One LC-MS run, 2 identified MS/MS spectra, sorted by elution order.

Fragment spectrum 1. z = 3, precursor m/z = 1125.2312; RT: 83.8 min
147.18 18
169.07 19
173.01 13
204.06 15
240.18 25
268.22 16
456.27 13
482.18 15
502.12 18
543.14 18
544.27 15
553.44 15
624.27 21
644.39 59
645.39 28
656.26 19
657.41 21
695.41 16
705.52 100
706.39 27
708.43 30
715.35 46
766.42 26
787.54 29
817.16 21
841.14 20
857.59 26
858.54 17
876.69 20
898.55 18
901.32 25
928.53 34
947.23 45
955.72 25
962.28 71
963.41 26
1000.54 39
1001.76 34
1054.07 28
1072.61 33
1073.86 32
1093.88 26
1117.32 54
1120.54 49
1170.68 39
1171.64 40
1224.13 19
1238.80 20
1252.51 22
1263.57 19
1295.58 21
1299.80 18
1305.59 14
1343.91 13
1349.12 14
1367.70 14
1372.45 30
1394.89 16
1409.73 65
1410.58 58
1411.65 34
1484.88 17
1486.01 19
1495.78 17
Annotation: 147.18 [y1 +K], 644.39 [y6], 715.35 [y7 +A], 857.59 [y9 +AA], 928.53 [y10 +A], 1170.68 [y14], 1409.73 [y17 +PAA], 705.52 [y17++], 787.54 [b7], 1000.54 [b9 +NV], 1299.80 [b14], 1484.88 [b17 +GGA], 841.14 [b19++ +PV], 876.69 [b20++ +A], 1295.58 [y16-NH3], 645.39 [y6 isotope], 858.54 [y9 isotope], 1410.58 [y17 isotope]
Assignment: NVTDLIMNVGAGGGGGAPVAAAAPAAGGGAAAAAPAAEEK
Est. probability: 90%
Cleavages seen: 13 of 39
Precursor neutral mass: 3372.672 Da

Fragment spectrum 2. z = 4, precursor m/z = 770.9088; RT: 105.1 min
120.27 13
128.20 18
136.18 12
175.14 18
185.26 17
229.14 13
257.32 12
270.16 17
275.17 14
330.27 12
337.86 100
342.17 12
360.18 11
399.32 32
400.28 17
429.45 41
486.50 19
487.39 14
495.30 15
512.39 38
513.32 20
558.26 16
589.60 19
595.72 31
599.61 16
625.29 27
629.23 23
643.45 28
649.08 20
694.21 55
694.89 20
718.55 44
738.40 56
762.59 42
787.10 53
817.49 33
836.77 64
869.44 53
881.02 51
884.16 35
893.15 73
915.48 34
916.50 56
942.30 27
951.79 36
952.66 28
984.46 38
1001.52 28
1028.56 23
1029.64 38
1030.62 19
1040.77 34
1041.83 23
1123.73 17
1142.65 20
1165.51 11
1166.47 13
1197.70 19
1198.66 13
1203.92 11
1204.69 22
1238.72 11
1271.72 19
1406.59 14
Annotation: 175.14 [y1 +R], 337.86 [y5++], 643.45 [y11++], 787.10 [y14++ +DGD], 836.77 [y15++ +V], 893.15 [y16++ +L], 595.72 [y16+++], 1040.77 [y19++ +PVV], 694.21 [y19+++], 951.79 [y25+++], 229.14 [b2 +MP], 330.27 [b3 +T], 1001.52 [b8], 1197.70 [b10 +PV], 1203.92 [b22++], 120.27 [imm. F], 1198.66 [b10 isotope]
Assignment: MPTFFETFPVVLVDGDGIVRADVPFRR
Est. probability: 90%
Cleavages seen: 10 of 26
Protein: Photosystem II CP47 reaction center protein (psbB, P56777)
Precursor neutral mass: 3079.606 Da

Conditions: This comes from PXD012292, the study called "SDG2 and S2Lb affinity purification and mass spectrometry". The biological source of the sample is Arabidopsis thaliana. Recorded for this sample: material: seedlings; time: 10 days old. The digestion used trypsin. Spectra from Orbitrap Fusion. Fragments were measured at unit resolution, so match them within 0.5 m/z.